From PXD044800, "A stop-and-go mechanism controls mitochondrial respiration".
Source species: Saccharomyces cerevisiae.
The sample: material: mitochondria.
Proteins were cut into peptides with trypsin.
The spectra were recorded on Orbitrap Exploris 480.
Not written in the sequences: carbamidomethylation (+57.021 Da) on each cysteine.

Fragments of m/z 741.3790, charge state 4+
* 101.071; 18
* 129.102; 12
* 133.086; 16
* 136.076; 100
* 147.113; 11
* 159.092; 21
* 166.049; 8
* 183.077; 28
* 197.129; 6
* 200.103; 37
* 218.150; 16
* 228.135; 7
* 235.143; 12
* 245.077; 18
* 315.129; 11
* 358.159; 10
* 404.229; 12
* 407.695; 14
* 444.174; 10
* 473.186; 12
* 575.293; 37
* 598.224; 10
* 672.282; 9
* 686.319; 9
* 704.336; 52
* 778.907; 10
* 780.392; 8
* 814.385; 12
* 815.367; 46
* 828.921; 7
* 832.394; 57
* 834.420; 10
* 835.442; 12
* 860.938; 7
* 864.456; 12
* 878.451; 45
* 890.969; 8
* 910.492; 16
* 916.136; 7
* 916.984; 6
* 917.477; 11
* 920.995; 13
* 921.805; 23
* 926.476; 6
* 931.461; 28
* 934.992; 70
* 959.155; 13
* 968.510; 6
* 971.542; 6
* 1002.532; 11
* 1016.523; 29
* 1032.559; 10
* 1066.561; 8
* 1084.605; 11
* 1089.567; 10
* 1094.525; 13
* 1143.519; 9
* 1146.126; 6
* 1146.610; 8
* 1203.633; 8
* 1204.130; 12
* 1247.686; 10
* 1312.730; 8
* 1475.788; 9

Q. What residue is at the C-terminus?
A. Residue: lysine (K).

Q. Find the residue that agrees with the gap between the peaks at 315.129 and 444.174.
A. That is a gap of 129.045, so it matches glutamate (E) (residue mass 129.043).

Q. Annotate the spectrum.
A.
Y immonium: 136.076
b16++: 934.992
y7: 832.394
y6: 704.336
y7-NH3: 815.367
b15++: 878.451
y5: 575.293
b2: 200.103
b17++: 1016.523
y8: 931.461
b2-NH3: 183.077
y23+++: 921.805
W immonium: 159.092
Q immonium: 101.071
int. DE: 245.077
y15++: 910.492
y2: 218.150
y7-H2O++: 407.695
y9: 1094.525
y3: 404.229
y20++ isotope: 1204.130
y7-H2O: 814.385
int. DELD: 473.186
y1-H2O: 129.102
y1: 147.113
b3: 315.129
int. DEL: 358.159
y18++: 1089.567
b4: 444.174
y6-H2O: 686.319
b10: 1143.519
b6: 672.282
b13++: 780.392
y20++: 1203.633
b14++: 828.921
int. VQ: 228.135
b16-NH3++: 926.476
int. PV: 197.129

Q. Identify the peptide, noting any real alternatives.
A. AQDELDIDKDFRIPVLYVQEGNWAK
Conf.: secure
Not ruled out: nothing close

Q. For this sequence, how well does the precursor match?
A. The expected m/z is 741.3791, making the error -0.1 ppm.

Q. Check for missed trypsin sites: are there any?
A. Total missed: 2 (after K9 and R12).